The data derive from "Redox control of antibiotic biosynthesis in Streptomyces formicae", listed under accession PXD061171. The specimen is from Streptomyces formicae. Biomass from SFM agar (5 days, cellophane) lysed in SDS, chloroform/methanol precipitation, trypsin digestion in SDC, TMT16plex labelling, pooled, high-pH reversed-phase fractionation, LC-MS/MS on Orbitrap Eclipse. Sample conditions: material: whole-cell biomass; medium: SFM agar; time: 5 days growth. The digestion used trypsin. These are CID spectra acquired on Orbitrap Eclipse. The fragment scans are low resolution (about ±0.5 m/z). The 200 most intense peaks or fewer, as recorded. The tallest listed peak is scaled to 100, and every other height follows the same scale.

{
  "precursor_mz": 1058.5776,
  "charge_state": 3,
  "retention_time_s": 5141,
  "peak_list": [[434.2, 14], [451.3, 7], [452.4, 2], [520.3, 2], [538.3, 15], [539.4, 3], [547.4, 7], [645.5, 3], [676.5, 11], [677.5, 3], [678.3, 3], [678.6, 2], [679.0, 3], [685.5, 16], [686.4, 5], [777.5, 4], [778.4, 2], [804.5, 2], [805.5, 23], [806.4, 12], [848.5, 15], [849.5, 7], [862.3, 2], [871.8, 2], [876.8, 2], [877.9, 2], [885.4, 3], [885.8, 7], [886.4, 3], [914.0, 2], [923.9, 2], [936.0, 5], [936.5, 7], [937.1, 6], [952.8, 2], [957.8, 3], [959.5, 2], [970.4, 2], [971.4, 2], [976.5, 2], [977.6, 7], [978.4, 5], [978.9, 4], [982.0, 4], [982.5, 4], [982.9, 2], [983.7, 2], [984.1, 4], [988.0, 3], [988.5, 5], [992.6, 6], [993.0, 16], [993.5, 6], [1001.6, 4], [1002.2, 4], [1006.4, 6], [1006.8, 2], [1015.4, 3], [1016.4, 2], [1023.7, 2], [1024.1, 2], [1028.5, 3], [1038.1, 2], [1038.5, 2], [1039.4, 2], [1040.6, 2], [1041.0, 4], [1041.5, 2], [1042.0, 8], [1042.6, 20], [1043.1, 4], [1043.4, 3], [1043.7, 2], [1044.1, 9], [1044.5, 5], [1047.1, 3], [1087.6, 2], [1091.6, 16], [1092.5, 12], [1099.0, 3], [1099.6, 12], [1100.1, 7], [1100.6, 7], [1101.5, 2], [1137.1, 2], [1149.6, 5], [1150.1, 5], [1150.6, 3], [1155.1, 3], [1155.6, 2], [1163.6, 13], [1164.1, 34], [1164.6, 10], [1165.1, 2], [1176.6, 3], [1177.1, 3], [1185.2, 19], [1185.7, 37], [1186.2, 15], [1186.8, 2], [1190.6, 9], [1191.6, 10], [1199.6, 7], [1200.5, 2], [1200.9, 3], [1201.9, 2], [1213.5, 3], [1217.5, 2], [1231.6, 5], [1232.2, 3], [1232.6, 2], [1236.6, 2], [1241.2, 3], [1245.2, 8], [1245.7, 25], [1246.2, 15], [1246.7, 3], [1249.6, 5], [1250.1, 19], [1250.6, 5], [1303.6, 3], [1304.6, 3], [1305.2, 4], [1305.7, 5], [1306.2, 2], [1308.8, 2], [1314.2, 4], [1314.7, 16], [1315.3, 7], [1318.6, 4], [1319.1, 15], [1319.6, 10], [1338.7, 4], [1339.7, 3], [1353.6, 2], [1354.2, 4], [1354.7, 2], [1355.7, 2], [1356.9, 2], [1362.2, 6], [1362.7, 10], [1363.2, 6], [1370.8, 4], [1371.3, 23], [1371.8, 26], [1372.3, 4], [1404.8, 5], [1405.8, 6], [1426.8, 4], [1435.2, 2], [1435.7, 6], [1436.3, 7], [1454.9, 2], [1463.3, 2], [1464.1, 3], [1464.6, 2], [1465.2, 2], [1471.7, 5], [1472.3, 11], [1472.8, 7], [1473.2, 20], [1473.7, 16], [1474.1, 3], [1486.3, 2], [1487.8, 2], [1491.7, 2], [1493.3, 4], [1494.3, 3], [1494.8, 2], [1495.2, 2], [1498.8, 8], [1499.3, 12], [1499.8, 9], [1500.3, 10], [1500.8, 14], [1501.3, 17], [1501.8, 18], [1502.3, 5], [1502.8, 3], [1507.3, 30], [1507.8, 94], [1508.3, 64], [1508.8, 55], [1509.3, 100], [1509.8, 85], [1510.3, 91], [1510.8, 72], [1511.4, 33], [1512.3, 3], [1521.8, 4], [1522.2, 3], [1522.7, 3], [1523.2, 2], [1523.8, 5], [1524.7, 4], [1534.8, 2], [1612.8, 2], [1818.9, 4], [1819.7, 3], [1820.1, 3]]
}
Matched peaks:
| m/z | ion |
|---|---|
| 451.3 | y1 +K[TMTpro] |
| 538.3 | y2 +S |
| 685.5 | y3 +F |
| 848.5 | y4 +Y |
| 977.6 | y5 +E |
| 1091.6 | y6 +N |
| 1190.6 | y7 +V |
| 1404.8 | y9 +TI |
| 1818.9 | y13 |
| 1185.2 | y18²⁺ |
| 1250.1 | y19²⁺ +E |
| 434.2 | b1 +[TMTpro]-E |
| 547.4 | b2 +L |
| 676.5 | b3 +E |
| 805.5 | b4 +E |
| 1001.6 | b6 +PV |
| 1199.6 | b8 +VV |
| 993.0 | b15²⁺ |
| 1042.6 | b16²⁺ +V |
| 1099.6 | b17²⁺ +N |
| 1164.1 | b18²⁺ +E |
| 1245.2 | b19²⁺ +Y |
| 1319.1 | b20²⁺ +F |
| 452.4 | y1+i |
| 539.4 | y2+i |
| 677.5 | b3+i |
| 686.4 | y3+i |
| 806.4 | b4+i |
| 849.5 | y4+i |
| 978.4 | y5+i |
| 1092.5 | y6+i |
| 1200.5 | b8+i |
| 1819.7 | y13+i |
Ranking:
* [TMTpro]-ELEEPVVVRPTSETIVNEYFSK[TMTpro], very likely
Molecular formula: C131[13C]14H231N29[15N]4O45; Theoretical neutral mass: 3172.7153 Da; Error: -1.4 ppm; Explained intensity: 20%; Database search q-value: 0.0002; Taxon: Streptomyces formicae; Measured neutral mass: 3172.711 Da; Order not shown by the fragments: P5-V6, P10-E13, T14-I15